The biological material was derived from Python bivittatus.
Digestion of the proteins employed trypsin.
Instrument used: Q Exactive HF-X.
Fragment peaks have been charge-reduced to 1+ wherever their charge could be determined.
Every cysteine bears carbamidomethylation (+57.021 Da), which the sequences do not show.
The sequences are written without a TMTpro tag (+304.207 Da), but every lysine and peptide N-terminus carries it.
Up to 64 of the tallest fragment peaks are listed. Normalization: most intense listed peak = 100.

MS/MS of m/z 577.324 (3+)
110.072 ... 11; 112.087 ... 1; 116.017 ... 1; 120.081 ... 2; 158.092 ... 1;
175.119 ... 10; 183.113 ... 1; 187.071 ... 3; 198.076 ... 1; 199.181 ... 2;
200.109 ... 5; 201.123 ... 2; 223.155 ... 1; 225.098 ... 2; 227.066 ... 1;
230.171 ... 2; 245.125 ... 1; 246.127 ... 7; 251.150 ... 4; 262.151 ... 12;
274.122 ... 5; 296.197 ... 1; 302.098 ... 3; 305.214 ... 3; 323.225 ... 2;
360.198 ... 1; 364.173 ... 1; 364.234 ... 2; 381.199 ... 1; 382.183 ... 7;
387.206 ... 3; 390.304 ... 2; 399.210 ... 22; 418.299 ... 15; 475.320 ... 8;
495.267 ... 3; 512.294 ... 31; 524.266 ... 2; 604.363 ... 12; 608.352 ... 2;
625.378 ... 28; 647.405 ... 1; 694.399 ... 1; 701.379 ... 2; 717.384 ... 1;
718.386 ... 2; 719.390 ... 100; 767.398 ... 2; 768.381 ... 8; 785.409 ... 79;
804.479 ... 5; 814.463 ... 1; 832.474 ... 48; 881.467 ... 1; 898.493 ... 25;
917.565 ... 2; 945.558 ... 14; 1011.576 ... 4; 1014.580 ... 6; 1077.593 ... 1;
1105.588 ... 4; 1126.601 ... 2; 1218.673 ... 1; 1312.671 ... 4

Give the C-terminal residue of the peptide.
It is arginine (R).

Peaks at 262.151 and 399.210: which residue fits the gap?
They sit 137.059 apart, and that matches histidine (H) (residue mass 137.059).

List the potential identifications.
LGEDLLCLLHSR
Match probability: 99%

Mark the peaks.
Imm-H: 110.07
Imm-R-NH3: 112.09
y1-NH3+: 158.09
y1+: 175.12
internal GE: 187.07
y3++: 200.11
internal LH-CO: 223.16
internal HS: 225.10
y2-NH3+: 245.13
internal LC-CO: 246.13
internal LH: 251.15
y2+: 262.15
internal LC: 274.12
internal GED: 302.10
intact tag: 305.21
internal LLH: 364.23
y3-H2O+: 381.20
y3-NH3+: 382.18
internal LLC: 387.21
a1+: 390.30
y3+: 399.21
b1+: 418.30
b2+: 475.32
y4-NH3+: 495.27
y4+: 512.29
internal CLLH: 524.27
b3+: 604.36
y5-NH3+: 608.35
y5+: 625.38
b4-H2O+: 701.38
b4+: 719.39
y6-H2O+: 767.40
y6-NH3+: 768.38
y6+: 785.41
a5+: 804.48
b5-H2O+: 814.46
b5+: 832.47
y7-NH3+: 881.47
y7+: 898.49
a6+: 917.57
b6+: 945.56
y8+: 1011.58
a7+: 1077.59
b7+: 1105.59
y9+: 1126.60
b8+: 1218.67
y11+: 1312.67

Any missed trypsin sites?
There are none.

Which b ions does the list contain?
b1, b2, b3, b4, b5, b6, b7 and b8.

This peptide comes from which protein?
Inositol 1,4,5-trisphosphate receptor-interacting protein (ITPRIP, A0A9F2RBW4), residues 260 to 271.